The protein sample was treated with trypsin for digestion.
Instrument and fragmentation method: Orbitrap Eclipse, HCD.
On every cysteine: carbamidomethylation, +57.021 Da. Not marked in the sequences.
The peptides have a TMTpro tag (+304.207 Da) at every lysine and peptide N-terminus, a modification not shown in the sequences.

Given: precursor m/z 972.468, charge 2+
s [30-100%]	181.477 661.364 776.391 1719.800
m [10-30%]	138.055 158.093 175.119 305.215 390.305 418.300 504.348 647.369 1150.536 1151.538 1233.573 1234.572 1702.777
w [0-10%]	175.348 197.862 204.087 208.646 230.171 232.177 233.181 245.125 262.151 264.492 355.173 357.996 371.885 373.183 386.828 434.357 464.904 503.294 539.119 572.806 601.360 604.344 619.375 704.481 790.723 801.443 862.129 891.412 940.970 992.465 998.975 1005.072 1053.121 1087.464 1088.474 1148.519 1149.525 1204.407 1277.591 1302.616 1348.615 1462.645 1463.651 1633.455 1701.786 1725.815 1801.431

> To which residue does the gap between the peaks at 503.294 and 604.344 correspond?
The observed gap, 101.050, agrees with the residue mass of threonine (T), 101.048.

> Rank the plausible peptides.
LNDM(ox)ASTDDGTLQSR
Posterior probability: 99%

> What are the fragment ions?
[(175.119, "y1+"), (262.151, "y2+"), (503.294, "y4+"), (604.344, "y5+"), (661.364, "y6+"), (776.391, "y7+"), (891.412, "y8+"), (992.465, "y9+"), (1150.536, "y11+"), (418.300, "b1+"), (647.369, "b3+"), (158.093, "y1-NH3+"), (245.125, "y2-NH3+"), (373.183, "y3-NH3+"), (1233.573, "y12-CH4SO+"), (1462.645, "y14-CH4SO+"), (801.443, "b5-CH4SO+"), (390.305, "a1+"), (504.348, "a2+"), (619.375, "a3+"), (305.215, "whole tag"), (1151.538, "y11+ isotope"), (1234.572, "y12-CH4SO+ isotope"), (1463.651, "y14-CH4SO+ isotope")]